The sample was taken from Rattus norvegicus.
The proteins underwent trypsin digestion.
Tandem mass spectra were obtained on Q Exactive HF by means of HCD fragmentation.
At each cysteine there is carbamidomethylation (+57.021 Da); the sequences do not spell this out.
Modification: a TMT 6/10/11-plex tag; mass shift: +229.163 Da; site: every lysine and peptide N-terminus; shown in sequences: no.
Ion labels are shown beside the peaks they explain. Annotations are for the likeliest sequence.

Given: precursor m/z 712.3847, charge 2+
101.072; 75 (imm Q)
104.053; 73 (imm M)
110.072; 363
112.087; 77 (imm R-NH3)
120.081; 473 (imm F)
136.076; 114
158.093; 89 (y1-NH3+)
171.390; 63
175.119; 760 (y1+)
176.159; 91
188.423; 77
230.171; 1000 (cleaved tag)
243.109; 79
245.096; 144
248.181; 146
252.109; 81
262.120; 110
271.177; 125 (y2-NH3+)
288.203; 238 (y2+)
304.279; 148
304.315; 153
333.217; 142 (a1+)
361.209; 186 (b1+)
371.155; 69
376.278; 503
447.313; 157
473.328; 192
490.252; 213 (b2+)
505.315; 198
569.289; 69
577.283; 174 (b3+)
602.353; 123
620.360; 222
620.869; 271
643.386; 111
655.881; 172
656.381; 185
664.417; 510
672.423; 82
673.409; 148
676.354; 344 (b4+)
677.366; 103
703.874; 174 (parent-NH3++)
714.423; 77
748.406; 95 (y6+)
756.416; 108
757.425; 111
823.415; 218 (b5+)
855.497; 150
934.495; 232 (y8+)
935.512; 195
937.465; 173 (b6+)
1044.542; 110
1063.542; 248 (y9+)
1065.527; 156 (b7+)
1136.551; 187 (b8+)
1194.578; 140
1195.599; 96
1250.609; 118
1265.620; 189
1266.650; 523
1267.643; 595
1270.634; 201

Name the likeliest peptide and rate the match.
MESVFNQAIR
Est. probability: 99%